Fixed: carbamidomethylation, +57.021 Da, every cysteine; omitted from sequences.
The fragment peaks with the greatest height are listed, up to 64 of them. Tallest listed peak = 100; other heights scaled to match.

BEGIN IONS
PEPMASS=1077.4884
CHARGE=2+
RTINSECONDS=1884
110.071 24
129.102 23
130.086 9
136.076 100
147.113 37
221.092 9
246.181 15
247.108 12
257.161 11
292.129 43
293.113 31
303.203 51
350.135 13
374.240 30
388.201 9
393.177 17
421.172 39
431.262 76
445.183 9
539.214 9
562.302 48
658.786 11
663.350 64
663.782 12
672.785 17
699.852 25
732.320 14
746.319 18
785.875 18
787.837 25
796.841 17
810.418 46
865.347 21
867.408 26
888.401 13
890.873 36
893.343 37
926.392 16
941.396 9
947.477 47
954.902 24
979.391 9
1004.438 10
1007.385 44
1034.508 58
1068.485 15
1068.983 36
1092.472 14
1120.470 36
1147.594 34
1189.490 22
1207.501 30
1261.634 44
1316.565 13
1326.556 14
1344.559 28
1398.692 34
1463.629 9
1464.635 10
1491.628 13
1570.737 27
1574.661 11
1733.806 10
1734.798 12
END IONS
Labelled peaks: 147.113 = y1 +K | 246.181 = y2 +V | 303.203 = y3 +G | 374.240 = y4 +A | 431.262 = y5 +G | 562.302 = y6 +M | 663.350 = y7 +T | 810.418 = y8 +F | 947.477 = y9 +H | 1034.508 = y10 +S | 1147.594 = y11 +L | 1261.634 = y12 +N | 1398.692 = y13 +H | 699.852 = y13++ | 1570.737 = y15 +GD | 785.875 = y15++ | 1733.806 = y16 +Y | 867.408 = y16++ | 292.129 = b3 +AGY | 421.172 = b4 +E | 893.343 = b8 | 1007.385 = b9 +N | 1120.470 = b10 +L | 1207.501 = b11 +S | 1344.559 = b12 +H | 672.785 = b12++ | 1491.628 = b13 +F | 746.319 = b13++ | 796.841 = b14++ +T | 890.873 = b16++ +MG | 926.392 = b17++ +A | 954.902 = b18++ +G | 1004.438 = b19++ +V | 129.102 = y1-H2O | 130.086 = y1-NH3 | 1189.490 = b11-H2O | 1326.556 = b12-H2O | 663.782 = b12-H2O++ | 1574.661 = b14-H2O | 787.837 = b14-H2O++ | 393.177 = a4 | 865.347 = a8 | 979.391 = a9 | 1092.472 = a10 | 1316.565 = a12 | 1463.629 = a13 | 1068.485 = prec-H2O++ | 1068.983 = prec-NH3++ | 221.092 = GY internal | 293.113 = YE internal | 350.135 = GYE internal | 110.071 = imm H | 136.076 = imm Y | 1464.635 = a13 iso1 | 1734.798 = y16 iso1
Proposed sequence: AGYEYGDHNLSHFTMGAGVK (almost certain, 99%)
Chemical formula: C95H136N26O30S
Intensity explained: 94%
Cleavages seen: 16 of 19
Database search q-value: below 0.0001
Neutral mass: 2152.962 Da
Stretches of unproven order: A1-Y3, G6-D7

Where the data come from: The sample is from Prevotella intermedia ATCC 25611 = DSM 20706. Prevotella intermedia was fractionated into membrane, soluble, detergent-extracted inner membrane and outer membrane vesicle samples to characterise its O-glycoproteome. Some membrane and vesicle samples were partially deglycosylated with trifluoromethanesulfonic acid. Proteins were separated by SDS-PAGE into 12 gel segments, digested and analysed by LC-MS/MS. Recorded for this sample: strain: ATCC 25611. The proteins were cleaved with trypsin. Data were collected on Orbitrap Fusion Lumos.